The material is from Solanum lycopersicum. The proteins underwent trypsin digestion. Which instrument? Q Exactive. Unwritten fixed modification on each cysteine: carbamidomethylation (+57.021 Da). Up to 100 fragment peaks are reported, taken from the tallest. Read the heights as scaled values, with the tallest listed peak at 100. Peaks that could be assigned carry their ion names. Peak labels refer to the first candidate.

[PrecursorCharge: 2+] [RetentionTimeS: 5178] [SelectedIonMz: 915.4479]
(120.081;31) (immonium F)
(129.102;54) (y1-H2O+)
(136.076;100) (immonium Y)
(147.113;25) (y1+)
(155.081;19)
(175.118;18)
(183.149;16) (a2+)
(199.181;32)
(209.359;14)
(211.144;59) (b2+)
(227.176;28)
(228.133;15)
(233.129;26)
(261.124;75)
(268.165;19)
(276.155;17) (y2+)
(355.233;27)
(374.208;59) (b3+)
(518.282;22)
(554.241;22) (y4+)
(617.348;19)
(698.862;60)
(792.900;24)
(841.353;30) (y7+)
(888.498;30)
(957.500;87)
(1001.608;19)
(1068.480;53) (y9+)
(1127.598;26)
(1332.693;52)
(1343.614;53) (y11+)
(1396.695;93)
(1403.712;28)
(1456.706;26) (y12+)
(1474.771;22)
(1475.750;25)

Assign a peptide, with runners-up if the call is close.
LPYIFQNLGTEYDEK
ID confidence: 0.99
Probable second peptide in the scan: ILQAADTDISALVEIEK, charge 2, m/z 915.00; its peaks: 227.176 is b2+; 355.233 is b3+; 518.282 is y4+; 617.348 is y5+; 888.498 is y8+; 1332.693 is y12+; 1474.771 is y14+